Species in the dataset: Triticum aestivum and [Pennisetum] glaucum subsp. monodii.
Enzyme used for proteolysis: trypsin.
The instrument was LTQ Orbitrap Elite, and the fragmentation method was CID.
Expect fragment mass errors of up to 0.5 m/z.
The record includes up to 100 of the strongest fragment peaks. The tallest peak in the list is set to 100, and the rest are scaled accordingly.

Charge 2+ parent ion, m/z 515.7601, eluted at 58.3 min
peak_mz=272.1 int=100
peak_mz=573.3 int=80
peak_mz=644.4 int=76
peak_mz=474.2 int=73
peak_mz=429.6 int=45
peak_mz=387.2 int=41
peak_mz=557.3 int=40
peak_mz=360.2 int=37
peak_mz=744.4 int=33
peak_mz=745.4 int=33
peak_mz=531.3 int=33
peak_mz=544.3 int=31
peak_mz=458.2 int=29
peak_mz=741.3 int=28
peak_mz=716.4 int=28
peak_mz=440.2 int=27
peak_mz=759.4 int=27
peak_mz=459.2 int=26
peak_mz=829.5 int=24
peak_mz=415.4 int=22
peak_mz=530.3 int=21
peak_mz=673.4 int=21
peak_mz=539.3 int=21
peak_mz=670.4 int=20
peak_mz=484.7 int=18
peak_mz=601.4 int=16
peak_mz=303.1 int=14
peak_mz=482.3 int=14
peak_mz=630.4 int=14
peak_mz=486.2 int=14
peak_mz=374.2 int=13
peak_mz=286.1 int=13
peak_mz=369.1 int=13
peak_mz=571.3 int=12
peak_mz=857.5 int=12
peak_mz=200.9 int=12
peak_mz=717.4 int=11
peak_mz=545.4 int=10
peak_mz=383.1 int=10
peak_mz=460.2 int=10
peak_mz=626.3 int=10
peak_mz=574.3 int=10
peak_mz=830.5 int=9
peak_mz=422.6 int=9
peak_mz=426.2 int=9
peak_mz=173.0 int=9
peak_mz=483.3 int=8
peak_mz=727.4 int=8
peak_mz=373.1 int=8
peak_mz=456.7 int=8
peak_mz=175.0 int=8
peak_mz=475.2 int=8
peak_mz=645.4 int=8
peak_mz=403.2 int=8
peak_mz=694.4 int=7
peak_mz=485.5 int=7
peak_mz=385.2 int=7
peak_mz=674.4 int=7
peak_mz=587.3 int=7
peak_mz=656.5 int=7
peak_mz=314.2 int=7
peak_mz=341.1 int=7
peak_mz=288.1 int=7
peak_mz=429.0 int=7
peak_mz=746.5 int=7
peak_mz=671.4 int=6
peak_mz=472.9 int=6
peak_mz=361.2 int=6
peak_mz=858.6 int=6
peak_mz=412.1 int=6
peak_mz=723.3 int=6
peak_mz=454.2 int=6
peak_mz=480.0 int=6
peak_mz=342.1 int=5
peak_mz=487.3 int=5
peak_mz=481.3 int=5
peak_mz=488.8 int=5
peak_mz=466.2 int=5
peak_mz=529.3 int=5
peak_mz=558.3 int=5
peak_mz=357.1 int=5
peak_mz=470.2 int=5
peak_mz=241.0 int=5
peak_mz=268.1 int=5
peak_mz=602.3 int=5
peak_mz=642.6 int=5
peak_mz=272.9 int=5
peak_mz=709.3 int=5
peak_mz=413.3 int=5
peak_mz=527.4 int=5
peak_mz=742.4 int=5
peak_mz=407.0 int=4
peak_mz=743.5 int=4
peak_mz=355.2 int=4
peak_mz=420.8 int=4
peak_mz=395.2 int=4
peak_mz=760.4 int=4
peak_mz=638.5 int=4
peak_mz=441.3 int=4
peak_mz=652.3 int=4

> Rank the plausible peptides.
GDLTAVSDPR
ID confidence: 99%
Lower-ranked matches: none

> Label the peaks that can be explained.
173.0 = b_2, 268.1 = b_3-H2O, 272.1 = y_2, 286.1 = b_3, 369.1 = b_4-H2O or y_3-H2O, 387.2 = y_3 or b_4, 429.6 = y_8²⁺, 440.2 = b_5-H2O, 441.3 = b_5-H2O M+1, 458.2 = b_5, 474.2 = y_4, 475.2 = y_4 M+1, 529.3 = a_6, 539.3 = b_6-H2O, 557.3 = b_6, 558.3 = b_6 M+1, 573.3 = y_5, 574.3 = y_5 M+1, 626.3 = b_7-H2O or y_6-H2O, 644.4 = y_6, 645.4 = y_6 M+1, 741.3 = b_8-H2O, 742.4 = b_8-H2O M+1, 745.4 = y_7, 746.5 = y_7 M+1, 759.4 = b_8, 760.4 = b_8 M+1

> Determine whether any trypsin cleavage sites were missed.
There are none.

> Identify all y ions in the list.
y2, y4, y5, y6, y7 and y8.

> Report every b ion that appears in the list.
b2, b3, b5, b6 and b8.